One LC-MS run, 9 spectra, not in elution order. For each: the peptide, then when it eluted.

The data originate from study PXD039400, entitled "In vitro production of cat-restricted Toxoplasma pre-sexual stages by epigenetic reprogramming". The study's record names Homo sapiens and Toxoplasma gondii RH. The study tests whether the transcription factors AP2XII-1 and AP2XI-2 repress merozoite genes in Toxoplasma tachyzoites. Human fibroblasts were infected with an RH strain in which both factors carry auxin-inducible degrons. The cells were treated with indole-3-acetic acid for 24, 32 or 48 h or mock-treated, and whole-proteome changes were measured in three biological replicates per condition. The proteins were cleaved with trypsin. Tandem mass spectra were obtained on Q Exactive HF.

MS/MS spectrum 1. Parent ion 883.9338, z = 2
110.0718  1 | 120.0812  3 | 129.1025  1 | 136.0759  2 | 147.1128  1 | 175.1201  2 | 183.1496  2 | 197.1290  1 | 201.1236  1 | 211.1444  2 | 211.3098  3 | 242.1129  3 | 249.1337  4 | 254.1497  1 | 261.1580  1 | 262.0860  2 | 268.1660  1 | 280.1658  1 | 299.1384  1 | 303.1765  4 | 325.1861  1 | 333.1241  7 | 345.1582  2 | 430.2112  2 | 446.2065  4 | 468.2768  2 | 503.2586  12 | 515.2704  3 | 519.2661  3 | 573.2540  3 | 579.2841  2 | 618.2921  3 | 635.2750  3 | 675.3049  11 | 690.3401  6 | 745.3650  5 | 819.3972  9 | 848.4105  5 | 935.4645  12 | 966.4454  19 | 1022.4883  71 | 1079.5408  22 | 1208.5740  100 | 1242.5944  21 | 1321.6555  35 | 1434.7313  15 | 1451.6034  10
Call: TC(cam)ALLWSFLGDAEQR
Conf.: firm, 99%
Ions assigned:
y1	175.12
y2	303.18
y4	503.26
y5	618.29
y6	675.30
y8	935.46
y9	1022.49
y10	1208.57
y11	1321.66
y12	1434.73
b2	262.09
b3	333.12
b4	446.21
b6	745.37
internal-FL	261.16
internal-C(cam)AL	345.16
imm. F	120.08
Elution time: 281.1 minutes

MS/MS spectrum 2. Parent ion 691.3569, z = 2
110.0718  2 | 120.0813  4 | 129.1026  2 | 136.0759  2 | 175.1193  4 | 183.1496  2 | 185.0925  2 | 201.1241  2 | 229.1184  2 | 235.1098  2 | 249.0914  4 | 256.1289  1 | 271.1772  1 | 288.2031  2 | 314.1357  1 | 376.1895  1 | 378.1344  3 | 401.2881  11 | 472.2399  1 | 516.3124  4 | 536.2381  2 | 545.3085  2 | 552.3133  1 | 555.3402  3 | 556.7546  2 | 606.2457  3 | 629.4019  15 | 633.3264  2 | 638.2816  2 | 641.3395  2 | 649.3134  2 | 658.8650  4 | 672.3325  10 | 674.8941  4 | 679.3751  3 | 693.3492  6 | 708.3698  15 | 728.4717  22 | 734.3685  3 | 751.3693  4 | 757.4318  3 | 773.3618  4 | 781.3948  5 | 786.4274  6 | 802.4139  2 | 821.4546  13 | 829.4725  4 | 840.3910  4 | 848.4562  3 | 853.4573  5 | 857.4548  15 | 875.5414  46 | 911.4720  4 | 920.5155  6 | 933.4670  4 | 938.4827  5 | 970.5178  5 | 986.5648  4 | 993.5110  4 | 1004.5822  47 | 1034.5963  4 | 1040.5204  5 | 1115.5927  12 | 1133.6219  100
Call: TM(ox)EEFVIDLLR
Conf.: firm, 99%
Ions assigned:
y1	175.12
y2	288.20
y3	401.29
y4	516.31
y5	629.40
y6	728.47
y7	875.54
y8	1004.58
y9	1133.62
b2	249.09
b3	378.13
y2-NH3	271.18
y8-H2O	986.56
b2-CH4SO	185.09
b3-CH4SO	314.14
internal-ID-CO	201.12
internal-ID	229.12
internal-EFV	376.19
imm. F	120.08
Elution time: 233.9 minutes

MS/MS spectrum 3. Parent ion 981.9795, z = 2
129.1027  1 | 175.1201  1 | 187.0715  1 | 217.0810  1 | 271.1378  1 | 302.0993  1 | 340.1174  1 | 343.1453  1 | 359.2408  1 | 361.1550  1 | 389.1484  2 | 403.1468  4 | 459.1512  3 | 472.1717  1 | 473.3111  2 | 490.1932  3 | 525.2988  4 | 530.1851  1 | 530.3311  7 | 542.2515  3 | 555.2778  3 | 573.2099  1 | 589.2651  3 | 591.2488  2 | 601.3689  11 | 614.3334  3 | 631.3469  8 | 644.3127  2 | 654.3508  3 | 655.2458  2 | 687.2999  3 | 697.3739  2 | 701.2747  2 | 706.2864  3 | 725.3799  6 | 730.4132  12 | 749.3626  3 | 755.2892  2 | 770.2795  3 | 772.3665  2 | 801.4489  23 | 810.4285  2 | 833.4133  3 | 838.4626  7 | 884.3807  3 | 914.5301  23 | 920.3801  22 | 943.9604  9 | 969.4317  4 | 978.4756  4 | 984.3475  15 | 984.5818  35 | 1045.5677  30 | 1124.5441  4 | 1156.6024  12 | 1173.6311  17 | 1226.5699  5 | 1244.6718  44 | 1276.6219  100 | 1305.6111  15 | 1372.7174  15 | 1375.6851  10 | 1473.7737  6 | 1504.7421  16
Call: GEDTSTQAQMLAEAGNVLK
Conf.: firm, 99%
Ions assigned:
y4	473.31
y5	530.33
y6	601.37
y7	730.41
y8	801.45
y9	914.53
y10	1045.57
y11	1173.63
y12	1244.67
y13	1372.72
y14	1473.77
b2	187.07
b3	302.10
b4	403.15
y1-H2O	129.10
y11-NH3	1156.60
b5-H2O	472.17
b6-H2O	573.21
b7-H2O	701.27
internal-DT	217.08
Probably co-isolated: VTC(cam)VEVPTTVESMGDALR, 2+, precursor 982.48. Ions: y1 175.12, y3 359.24, b3 361.16, b5 589.27, y7 749.36, y12 1276.62, y13 1375.69, y14 1504.74
Elution time: 163.5 minutes

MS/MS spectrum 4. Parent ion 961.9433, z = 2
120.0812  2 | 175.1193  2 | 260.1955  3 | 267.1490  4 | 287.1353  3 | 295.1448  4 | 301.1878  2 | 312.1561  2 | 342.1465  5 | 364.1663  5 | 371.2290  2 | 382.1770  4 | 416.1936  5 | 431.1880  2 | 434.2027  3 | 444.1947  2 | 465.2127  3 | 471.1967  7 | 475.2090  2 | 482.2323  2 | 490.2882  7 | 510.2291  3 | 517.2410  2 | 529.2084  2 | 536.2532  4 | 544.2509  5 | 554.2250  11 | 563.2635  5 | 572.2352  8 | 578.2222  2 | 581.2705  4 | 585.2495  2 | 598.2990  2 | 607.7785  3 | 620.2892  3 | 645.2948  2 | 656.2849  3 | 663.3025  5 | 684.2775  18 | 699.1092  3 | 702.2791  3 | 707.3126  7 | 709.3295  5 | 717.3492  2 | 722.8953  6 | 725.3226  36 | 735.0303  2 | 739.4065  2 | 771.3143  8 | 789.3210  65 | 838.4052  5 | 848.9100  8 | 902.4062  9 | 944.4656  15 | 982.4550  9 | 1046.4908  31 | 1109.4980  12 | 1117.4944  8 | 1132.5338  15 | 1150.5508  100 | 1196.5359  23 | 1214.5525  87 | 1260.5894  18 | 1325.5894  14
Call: FFSAGAQPAGSLPNM(ox)STHS
Conf.: firm, 99%
Ions assigned:
y4	431.19
y5	578.22
y7	789.32
y8	902.41
y11	1117.49
y12	1214.55
y12^2	607.78
b2	295.14
b3	382.18
b5	510.23
b6	581.27
b7	709.33
y7-CH4SO	725.32
y7-H2O	771.31
y8-CH4SO	838.41
y10-CH4SO	982.46
y12-CH4SO	1150.55
y12-H2O	1196.54
y13-NH3	1325.59
y13-NH3^2	663.30
b3-H2O	364.17
b6-H2O	563.26
a2	267.15
internal-SAGA	287.14
internal-PNM(ox)STH	684.28
imm. F	120.08
Elution time: 68.0 minutes

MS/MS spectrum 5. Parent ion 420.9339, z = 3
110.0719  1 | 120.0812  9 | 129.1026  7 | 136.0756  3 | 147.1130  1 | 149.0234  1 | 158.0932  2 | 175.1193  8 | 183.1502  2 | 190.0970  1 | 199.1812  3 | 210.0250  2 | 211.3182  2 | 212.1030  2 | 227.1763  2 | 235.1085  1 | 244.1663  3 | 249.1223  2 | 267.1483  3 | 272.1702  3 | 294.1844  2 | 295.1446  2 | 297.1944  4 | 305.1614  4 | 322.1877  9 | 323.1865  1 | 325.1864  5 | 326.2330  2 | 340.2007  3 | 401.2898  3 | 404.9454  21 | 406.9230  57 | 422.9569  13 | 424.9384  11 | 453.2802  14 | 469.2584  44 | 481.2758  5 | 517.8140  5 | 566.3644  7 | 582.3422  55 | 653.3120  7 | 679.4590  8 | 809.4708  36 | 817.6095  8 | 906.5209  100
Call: LLKPGGILFFR
Conf.: firm, 99%
Ions assigned:
y1	175.12
y2	322.19
y3	469.26
y4	582.34
y7	809.47
y8	906.52
y9^2	517.81
b2	227.18
b6	566.36
b7	679.46
y1-NH3	158.09
y2-NH3	305.16
a2	199.18
internal-PGG	212.10
internal-FF-CO	267.15
internal-FF	295.14
internal-PGGI	325.19
internal-KPGG	340.20
imm. F	120.08
Elution time: 195.6 minutes

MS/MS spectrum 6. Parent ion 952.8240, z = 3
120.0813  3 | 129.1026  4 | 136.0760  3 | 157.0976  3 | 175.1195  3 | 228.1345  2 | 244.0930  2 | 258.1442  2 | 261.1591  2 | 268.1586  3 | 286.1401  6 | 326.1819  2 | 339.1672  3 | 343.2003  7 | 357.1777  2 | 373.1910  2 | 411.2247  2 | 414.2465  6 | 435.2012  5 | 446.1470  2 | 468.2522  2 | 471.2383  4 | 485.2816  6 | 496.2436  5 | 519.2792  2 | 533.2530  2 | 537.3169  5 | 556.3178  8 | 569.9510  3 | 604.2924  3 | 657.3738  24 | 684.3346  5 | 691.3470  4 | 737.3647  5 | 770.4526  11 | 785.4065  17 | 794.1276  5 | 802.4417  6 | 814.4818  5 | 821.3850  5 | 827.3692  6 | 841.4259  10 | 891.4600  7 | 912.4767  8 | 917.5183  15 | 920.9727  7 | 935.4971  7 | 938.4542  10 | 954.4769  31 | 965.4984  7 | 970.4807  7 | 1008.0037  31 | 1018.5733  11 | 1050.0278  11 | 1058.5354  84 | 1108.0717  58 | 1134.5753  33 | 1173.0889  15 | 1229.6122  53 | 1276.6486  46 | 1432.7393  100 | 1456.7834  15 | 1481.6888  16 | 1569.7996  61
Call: GVELNEVTSSGLTHGVEETFLTAAAPAR
Conf.: firm, 99%
Ions assigned:
y1	175.12
y4	414.25
y5	485.28
y6	556.32
y7	657.37
y8	770.45
y9	917.52
y10	1018.57
y12	1276.65
y14	1432.74
y15	1569.80
y15^2	785.41
y18^2	920.97
y20^2	1008.00
y21^2	1058.54
y22^2	1108.07
y24^2	1229.61
b2	157.10
b3	286.14
b19^2	970.48
y3-NH3	326.18
y5-NH3	468.25
y18-NH3^2	912.48
y21-NH3^2	1050.03
b5-NH3	496.24
a2	129.10
a3	258.14
internal-LN	228.13
internal-NE	244.09
internal-FL	261.16
internal-ELN-H2O	339.17
internal-ELN	357.18
imm. F	120.08
Elution time: 245.3 minutes

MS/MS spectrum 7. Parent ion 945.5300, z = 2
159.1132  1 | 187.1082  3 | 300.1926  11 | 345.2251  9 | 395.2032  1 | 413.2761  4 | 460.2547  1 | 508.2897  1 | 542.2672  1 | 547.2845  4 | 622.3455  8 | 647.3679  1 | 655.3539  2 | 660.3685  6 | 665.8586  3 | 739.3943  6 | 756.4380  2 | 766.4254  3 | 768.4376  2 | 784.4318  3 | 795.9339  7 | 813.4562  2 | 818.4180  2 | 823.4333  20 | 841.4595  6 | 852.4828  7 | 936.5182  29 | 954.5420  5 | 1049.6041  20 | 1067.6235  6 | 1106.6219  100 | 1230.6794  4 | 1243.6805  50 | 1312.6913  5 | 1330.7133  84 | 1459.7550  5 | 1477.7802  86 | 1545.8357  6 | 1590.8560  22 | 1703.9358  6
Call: SVLLFSHGLLYLSDLGR
Conf.: firm, 99%
Ions assigned:
y3	345.23
y4	460.25
y5	547.28
y6	660.37
y7	823.43
y8	936.52
y9	1049.60
y10	1106.62
y11	1243.68
y11^2	622.35
y12	1330.71
y12^2	665.86
y13	1477.78
y13^2	739.39
y14	1590.86
y14^2	795.93
y15	1703.94
y15^2	852.48
b2	187.11
b3	300.19
b4	413.28
b7	784.43
b8	841.46
b9	954.54
b10	1067.62
b11	1230.68
b14	1545.84
y12-H2O	1312.69
y13-H2O	1459.76
b7-H2O	766.43
a2	159.11
a7	756.44
internal-SHGL	395.20
Elution time: 296.4 minutes

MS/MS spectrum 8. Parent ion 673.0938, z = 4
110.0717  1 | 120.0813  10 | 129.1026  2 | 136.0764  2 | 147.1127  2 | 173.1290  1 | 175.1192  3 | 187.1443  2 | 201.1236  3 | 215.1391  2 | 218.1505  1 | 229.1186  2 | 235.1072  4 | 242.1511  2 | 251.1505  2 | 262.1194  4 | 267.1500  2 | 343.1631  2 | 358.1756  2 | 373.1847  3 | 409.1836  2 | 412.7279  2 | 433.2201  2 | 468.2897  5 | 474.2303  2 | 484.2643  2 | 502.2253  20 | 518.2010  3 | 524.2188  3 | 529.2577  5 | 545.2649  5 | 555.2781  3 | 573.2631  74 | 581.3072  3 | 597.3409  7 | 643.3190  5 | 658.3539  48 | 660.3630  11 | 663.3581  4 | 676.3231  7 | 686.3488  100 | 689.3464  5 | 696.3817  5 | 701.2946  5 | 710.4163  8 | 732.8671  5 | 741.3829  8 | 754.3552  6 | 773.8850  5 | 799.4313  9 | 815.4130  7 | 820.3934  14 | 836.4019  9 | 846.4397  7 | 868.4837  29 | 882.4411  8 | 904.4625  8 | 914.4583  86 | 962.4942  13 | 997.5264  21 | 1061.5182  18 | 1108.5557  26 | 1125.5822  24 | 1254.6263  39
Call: RTDEAILDFFNLEQESALEHIAK
Conf.: firm, 99%
Ions assigned:
y1	147.11
y2	218.15
y4	468.29
y5	597.34
y6	710.42
y8	868.48
y9	997.53
y10	1125.58
y11	1254.63
y13^2	741.38
b3	373.18
b4	502.23
b5	573.26
b6	686.35
b7	799.43
b8	914.46
b9	1061.52
y1-H2O	129.10
y2-NH3	201.12
y10-NH3	1108.56
y13-NH3^2	732.87
b13-H2O^2	773.89
a4	474.23
a5	545.26
a6	658.35
internal-LD	229.12
internal-HI	251.15
internal-FN	262.12
internal-FFN	409.18
imm. H	110.07
imm. F	120.08
Elution time: 292.7 minutes

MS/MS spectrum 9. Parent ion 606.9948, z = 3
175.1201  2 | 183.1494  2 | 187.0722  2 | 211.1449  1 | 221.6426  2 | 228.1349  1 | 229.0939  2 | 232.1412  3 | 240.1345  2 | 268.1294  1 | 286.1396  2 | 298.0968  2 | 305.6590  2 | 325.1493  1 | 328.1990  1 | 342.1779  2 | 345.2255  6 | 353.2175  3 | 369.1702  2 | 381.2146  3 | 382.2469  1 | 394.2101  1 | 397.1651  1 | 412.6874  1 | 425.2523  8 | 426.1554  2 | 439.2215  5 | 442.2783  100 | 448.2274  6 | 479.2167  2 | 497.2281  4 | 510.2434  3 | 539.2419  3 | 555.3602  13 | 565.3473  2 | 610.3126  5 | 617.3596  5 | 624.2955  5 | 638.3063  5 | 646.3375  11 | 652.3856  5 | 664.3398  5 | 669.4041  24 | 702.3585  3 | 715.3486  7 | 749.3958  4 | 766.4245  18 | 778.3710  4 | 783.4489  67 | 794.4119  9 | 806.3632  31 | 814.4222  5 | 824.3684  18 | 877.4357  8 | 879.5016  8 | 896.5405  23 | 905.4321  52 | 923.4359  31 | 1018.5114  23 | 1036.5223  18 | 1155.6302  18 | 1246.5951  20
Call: EGVLQHC(cam)VINNLPLGR
Conf.: firm, 99%
Ions assigned:
y1	175.12
y2	232.14
y3	345.23
y4	442.28
y4^2	221.64
y5	555.36
y6	669.40
y7	783.45
y8	896.54
y10	1155.63
b2	187.07
b3	286.14
b6	664.34
b7	824.37
b7^2	412.69
b8	923.44
b9	1036.52
b14^2	794.41
y3-NH3	328.20
y4-NH3	425.25
y6-NH3	652.39
y7-NH3	766.42
y8-NH3	879.50
y12-NH3^2	702.36
b3-H2O	268.13
b4-H2O	381.21
b6-H2O	646.34
b7-H2O	806.36
b8-H2O	905.43
b9-H2O	1018.51
b9-NH3^2	510.24
b11-H2O	1246.60
b11-NH3^2	624.30
b15-NH3^2	814.42
internal-LP-CO	183.15
internal-LP	211.14
internal-IN	228.13
internal-NN	229.09
internal-HC(cam)	298.10
internal-INN	342.18
internal-HC(cam)V	397.17
internal-QHC(cam)	426.16
internal-LQHC(cam)	539.24
Elution time: 136.5 minutes